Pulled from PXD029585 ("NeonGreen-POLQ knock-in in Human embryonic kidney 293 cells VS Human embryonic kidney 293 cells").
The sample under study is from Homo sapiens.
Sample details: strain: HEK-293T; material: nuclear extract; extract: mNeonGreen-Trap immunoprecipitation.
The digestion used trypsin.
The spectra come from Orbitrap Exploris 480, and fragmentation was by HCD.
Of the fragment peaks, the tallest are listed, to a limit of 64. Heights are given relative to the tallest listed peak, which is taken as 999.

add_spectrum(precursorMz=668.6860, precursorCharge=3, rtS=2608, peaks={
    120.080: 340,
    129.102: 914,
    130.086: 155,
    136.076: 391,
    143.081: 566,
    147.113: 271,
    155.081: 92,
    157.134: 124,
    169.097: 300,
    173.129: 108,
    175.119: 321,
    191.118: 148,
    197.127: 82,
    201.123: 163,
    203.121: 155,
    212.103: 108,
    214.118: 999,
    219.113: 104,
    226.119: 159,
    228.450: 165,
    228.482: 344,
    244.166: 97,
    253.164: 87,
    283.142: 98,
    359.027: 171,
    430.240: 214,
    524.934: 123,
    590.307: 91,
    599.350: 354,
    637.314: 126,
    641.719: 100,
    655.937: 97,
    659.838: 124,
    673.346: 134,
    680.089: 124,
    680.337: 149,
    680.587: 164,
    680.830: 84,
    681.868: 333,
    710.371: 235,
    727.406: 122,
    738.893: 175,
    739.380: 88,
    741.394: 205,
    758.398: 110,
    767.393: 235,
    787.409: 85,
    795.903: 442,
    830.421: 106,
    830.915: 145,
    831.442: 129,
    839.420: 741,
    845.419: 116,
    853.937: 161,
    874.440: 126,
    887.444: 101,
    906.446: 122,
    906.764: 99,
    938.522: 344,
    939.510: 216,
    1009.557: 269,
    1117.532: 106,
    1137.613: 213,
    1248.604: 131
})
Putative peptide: AAALSGGGGPGAQAPRPGTPWK
Assignment confidence: 99%
Lower-ranked matches: none in contention
Modifications: none
Calculated monoisotopic mass: 2003.0337 Da
Matched intensity: 59%
Species: Homo sapiens
What each peak is: 147.113 is y1 | 430.240 is y3 | 938.522 is y8 | 1009.557 is y9 | 1137.613 is y10 | 681.868 is y13++ | 710.371 is y14++ | 738.893 is y15++ | 767.393 is y16++ | 795.903 is y17++ | 839.420 is y18++ | 143.081 is b2 | 214.118 is b3 | 739.380 is b10 | 129.102 is y1-H2O | 130.086 is y1-NH3 | 673.346 is y13-NH3++ | 758.398 is y16-H2O++ | 787.409 is y17-NH3++ | 830.421 is y18-H2O++ | 830.915 is y18-NH3++ | 887.444 is y19-NH3++ | 155.081 is internal GP | 169.097 is internal AP | 173.129 is internal LS-CO | 201.123 is internal LS | 212.103 is internal GGP | 226.119 is internal PGA | 283.142 is internal GPGA